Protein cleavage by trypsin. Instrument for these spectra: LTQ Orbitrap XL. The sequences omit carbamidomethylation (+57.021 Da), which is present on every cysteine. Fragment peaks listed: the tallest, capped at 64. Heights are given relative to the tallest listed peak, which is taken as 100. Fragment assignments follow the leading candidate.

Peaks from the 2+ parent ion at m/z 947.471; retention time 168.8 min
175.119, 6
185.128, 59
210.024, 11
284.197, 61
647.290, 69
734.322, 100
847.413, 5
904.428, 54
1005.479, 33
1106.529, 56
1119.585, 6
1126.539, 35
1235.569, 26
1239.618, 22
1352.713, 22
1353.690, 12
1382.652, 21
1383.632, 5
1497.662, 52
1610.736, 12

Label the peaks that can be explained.
y1 +R = 175.119, y6 = 647.290, y7 +S = 734.322, y8 +I = 847.413, y9 +G = 904.428, y10 +T = 1005.479, y11 +T = 1106.529, y12 +E = 1235.569, y13 +F = 1382.652, y14 +D = 1497.662, y15 +I = 1610.736, b2 +IA = 185.128, b3 +V = 284.197

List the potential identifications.
IAVIDFETTGISPGTGCR
Estimated probability: 99%

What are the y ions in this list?
y1, y6, y7, y8, y9, y10, y11, y12, y13, y14 and y15.

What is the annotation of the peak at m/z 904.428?
At m/z 904.428 the ion is y9, which denotes the last 9 residues (GISPGTGCR), charge 1+.

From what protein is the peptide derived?
Exonuclease (PP_4768, Q88DQ5), residues 4 to 21.